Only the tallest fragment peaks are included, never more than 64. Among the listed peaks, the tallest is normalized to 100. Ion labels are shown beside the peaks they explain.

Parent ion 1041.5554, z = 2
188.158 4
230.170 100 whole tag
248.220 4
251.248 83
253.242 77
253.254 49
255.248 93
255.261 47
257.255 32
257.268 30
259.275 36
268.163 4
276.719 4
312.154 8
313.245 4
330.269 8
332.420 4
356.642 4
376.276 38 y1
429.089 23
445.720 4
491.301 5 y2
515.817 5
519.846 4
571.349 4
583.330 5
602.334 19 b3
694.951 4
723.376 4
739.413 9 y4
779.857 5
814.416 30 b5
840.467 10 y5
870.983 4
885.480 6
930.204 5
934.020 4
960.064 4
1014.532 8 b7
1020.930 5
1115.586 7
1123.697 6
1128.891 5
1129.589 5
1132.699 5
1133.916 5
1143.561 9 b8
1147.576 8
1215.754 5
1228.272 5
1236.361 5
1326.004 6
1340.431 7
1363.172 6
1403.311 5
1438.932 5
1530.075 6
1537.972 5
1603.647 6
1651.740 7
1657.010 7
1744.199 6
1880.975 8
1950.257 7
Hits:
* [Acetyl]-SDK[TMT6plex]PDVTEVTTFDK[TMT6plex] | 0.90
PTMs: acetylation on the N-terminus, a TMT 6/10/11-plex tag on K3 and a TMT 6/10/11-plex tag on K14
Molecular formula: C86[13C]8H150N18[15N]2O32
Theoretical neutral mass: 2081.0934 Da
Protein match: Thymosin beta 5 (A0A3Q2E726)
Protein positions: 2-15
Protein's organism: Cyprinodon variegatus
Observed mass: 2081.096 Da

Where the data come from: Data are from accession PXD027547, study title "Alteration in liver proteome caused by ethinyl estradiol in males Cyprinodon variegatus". Taxonomy: Cyprinodon variegatus. The study asks how the synthetic estrogen ethinyl estradiol changes the liver proteome of adult male sheepshead minnow. Fish were exposed to 100 ng/L ethinyl estradiol or a DMSO solvent control for 7 days. Five pools per treatment, each of three fish, were labelled in one TMT10-plex set and split into 8 fractions. Sample conditions: run type: fraction series; material: liver; sex: male; TMT mix: 5 ethinyl estradiol 100 ng/L pools and 5 solvent control (DMSO) pools; time: 7 days exposure. The proteins underwent trypsin digestion. Acquired on LTQ Orbitrap Elite.